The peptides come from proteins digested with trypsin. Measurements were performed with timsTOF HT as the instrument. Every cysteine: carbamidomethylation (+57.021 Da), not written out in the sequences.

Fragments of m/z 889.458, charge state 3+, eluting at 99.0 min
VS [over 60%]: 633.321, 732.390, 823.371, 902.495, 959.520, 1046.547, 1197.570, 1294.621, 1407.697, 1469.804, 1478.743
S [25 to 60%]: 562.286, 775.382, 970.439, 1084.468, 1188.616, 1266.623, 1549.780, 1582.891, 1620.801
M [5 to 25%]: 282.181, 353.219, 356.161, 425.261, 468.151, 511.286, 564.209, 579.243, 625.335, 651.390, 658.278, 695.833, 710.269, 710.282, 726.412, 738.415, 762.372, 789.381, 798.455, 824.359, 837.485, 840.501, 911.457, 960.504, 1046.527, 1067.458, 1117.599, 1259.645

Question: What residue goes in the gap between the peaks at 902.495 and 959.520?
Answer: Spacing 57.025 -> glycine (G), residue mass 57.021.

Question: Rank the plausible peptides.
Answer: FTSDQMLFNLPLAAASGGLVASEQAK [99%]

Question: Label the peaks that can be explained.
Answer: y6+ at 633.321, y7+ at 732.390, b12+ at 1407.697, b10+ at 1197.570, y16+ at 1469.804, b11+ at 1294.621, y11+ at 1046.547, b13+ at 1478.743, b7+ at 823.371, y10+ at 959.520, y9+ at 902.495, y5+ at 562.286, a11+ at 1266.623, b14+ at 1549.780, b15+ at 1620.801, y13+ at 1188.616, b9+ at 1084.468, y17+ at 1582.891, b8+ at 970.439, b6+ at 710.282, internal PLA at 282.181, y14+ at 1259.645, internal PLAAAS at 511.286, y12+ at 1117.599, b9-NH3+ at 1067.458, internal PLAA at 353.219, b5+ at 579.243

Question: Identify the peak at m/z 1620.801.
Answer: The peak at m/z 1620.801 is assigned to b15+, which represents the first 15 residues (FTSDQMLFNLPLAAA), charge 1+.

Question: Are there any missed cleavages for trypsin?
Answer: It has none.

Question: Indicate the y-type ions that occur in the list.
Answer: y5, y6, y7, y9, y10, y11, y12, y13, y14, y16 and y17.

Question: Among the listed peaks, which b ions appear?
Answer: b5, b6, b7, b8, b9, b10, b11, b12, b13, b14 and b15.